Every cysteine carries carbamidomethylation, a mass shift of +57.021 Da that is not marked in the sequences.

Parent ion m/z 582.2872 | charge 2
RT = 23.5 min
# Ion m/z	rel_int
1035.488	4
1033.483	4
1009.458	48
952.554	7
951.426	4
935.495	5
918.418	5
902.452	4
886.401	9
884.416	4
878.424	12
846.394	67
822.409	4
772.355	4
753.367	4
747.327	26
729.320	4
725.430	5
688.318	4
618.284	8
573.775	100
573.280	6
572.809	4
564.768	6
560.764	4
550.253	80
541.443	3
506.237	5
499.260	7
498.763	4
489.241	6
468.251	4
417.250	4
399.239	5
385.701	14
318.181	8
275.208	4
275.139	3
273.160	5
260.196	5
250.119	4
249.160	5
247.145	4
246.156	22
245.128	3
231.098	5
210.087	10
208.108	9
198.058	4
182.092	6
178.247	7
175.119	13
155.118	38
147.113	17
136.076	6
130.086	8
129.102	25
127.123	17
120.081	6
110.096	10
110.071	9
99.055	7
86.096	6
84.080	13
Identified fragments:
- 175.12: y1 +R
- 246.16: y2 +A
- 489.24: y4 +NE
- 618.28: y5 +E
- 747.33: y6 +E
- 846.39: y7 +V
- 1009.46: y8 +Y
- 155.12: b1 +[Delta:H(2)C(2)]-K
- 318.18: b2 +Y
- 417.25: b3 +V
- 918.42: b7
- 729.32: y6-18
- 399.24: b3-18
- 772.36: b6-17
- 127.12: a1
- 573.28: parent-18(2+)
- 573.78: parent-17(2+)
- 84.08: K-17 immonium
- 136.08: Y immonium
What it could be:
1. [Delta:H(2)C(2)]-KYVEENEAR (0.90)
PTMs: an acetaldehyde adduct on the N-terminus
Theoretical neutral mass: 1162.5619 Da
Mass error: -1.7 ppm
Cleavages seen: 7 of 8
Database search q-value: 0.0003
Stretches of unproven order: N6-E7

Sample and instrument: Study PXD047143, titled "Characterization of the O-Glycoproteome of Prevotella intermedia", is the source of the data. The analysed material came from Prevotella intermedia ATCC 25611 = DSM 20706. Sample details: strain: ATCC 25611. Peptides were produced with trypsin as the protease. Data acquired on Orbitrap Fusion Lumos.